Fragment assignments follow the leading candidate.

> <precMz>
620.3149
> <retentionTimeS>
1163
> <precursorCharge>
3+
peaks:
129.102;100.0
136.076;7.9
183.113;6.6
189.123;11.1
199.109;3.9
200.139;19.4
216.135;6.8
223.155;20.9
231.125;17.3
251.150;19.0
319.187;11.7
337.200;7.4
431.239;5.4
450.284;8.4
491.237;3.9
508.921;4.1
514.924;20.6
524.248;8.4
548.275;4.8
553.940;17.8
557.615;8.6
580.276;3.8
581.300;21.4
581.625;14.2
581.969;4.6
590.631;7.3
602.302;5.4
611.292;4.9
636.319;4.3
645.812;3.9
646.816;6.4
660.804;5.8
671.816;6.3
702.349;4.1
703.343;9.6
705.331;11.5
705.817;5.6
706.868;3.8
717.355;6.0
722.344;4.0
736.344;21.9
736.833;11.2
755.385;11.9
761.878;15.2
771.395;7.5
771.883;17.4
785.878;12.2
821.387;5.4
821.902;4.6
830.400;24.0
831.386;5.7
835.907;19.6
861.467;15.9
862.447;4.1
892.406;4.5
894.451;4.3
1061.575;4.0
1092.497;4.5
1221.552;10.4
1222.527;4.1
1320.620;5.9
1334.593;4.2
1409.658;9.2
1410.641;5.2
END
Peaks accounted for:
y2: 189.123
y12: 1409.658
y12 2+: 705.331
y13 2+: 761.878
y14 2+: 830.400
y14 3+: 553.940
b2: 200.139
b3: 337.200
b4: 450.284
b12 2+: 706.868
b13 2+: 771.395
b14 2+: 835.907
y11-H2O: 1320.620
y11-H2O 2+: 660.804
y14-H2O 2+: 821.387
y14-NH3 2+: 821.902
b2-NH3: 183.113
b3-H2O: 319.187
Y immonium: 136.076
Candidates:
1) AKHIAEEADRKYEEVA, 0.90
PTMs: none; Formula: C80H127N23O28; Theoretical neutral mass: 1857.9221 Da; Backbone bonds with an ion: 6 of 15; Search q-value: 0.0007; Order not fixed by the main ion series: A1-K2, A5-Y12, V15-A16

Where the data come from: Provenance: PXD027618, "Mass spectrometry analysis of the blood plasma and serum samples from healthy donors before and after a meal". Derived from Homo sapiens. Healthy donors gave serum before a meal and 3, 5, 7 and 9 h after a meal to follow how microbiota-derived (non-human) peptides in the bloodstream change over time after food intake. Serum peptidomes were searched against a combined human and human-microbiota protein database. Experimental condition: material: blood serum; clinical group: healthy; extract: endogenous peptides (below 10 kDa ultrafiltrate, C18 desalted). Digestion protocol: none (no protease). Data acquired on Q Exactive HF.